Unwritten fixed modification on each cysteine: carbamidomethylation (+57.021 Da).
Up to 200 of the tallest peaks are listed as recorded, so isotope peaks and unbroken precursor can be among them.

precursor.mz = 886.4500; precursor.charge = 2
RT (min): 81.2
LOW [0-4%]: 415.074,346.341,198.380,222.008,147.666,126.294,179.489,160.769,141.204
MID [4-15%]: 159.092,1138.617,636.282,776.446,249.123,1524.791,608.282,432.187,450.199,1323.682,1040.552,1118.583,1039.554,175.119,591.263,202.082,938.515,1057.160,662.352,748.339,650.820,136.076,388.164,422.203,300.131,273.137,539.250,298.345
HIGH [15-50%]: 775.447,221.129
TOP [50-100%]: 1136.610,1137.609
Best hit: TFSNWPTYPQLYVR (99%)
Error: +7.0 ppm; Intensity explained: 79%; Backbone bonds with an ion: 7 of 13; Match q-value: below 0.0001; Species: Mus musculus; Precursor neutral mass: 1770.885 Da; Stretches of unproven order: T1-F2, S3-N4, P9-V13
Fragment ions: 1136.610 (y9), 1137.609 (y9 M+1), 775.447 (y6), 221.129 (a2), 159.092 (immonium W), 1138.617 (y9 M+2), 636.282 (b5), 776.446 (y6 M+1), 249.123 (b2), 608.282 (a5), 432.187 (b4-H2O), 450.199 (b4), 1040.552 (y8 M+1), 1039.554 (y8), 175.119 (y1), 202.082 (internal SN), 938.515 (y7), 136.076 (immonium Y), 388.164 (internal SNW), 422.203 (a4)

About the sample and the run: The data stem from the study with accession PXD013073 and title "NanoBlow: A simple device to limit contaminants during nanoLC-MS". Derived from Mus musculus. The study tests a simple gas-curtain device (NanoBlow) that keeps contaminant ions out of the mass spectrometer inlet during nanoLC-MS. A mouse brain tryptic digest was injected repeatedly at two peptide loads to follow contaminant build-up and peptide identifications over many injections. Whole mouse brain lysed in SDC, reduced/alkylated, trypsin digested, HLB-SPE cleanup; Easy-nLC 1000 with 7 cm C18-AQ column, 12 or 120 min gradients, Q Exactive positive mode, top-15 DDA HCD. The sample: material: brain tryptic digest; dose: 100 ng peptide injected. Digestion protease: trypsin. Fragmentation by HCD; spectra measured on Q Exactive.